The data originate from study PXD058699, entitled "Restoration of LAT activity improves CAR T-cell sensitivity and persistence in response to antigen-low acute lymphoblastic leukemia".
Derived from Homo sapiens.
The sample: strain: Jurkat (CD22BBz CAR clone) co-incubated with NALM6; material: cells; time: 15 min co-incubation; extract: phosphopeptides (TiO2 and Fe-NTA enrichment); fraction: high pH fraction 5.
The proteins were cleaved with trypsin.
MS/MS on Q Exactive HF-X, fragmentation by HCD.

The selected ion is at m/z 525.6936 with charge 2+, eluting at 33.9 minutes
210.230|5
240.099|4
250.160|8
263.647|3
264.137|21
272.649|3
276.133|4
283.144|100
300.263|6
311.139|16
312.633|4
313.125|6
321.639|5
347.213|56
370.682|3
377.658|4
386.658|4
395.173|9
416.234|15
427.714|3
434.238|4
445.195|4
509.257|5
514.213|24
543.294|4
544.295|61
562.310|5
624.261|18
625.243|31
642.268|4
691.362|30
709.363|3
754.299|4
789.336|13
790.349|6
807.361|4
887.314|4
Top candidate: YFQS(+79.97)PS(+79.97)R(+6.02)
Probability correct: 0.99
Elemental formula: C34[13C]6H59N11O18P2
Monoisotopic mass: 1049.3716 Da
Intensity explained: 49%
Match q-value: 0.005
Source protein: Serine/arginine-rich splicing factor 7 (SRSF7, Q16629)
Protein positions: 189-195
Observed mass: 1049.373 Da
Order taken from the database: Q3-S4, P5-R7
Matched peaks:
y2-H3PO4: 250.16
int FQ: 276.13
a2: 283.14
b2: 311.14
y5-H3PO4(2+): 321.64
y3-H3PO4: 347.21
y6-H3PO4(2+): 395.17
y3: 445.20
y4-H3PO4: 514.21
y5-H3PO4: 642.27
y6-H3PO4: 789.34
y6: 887.31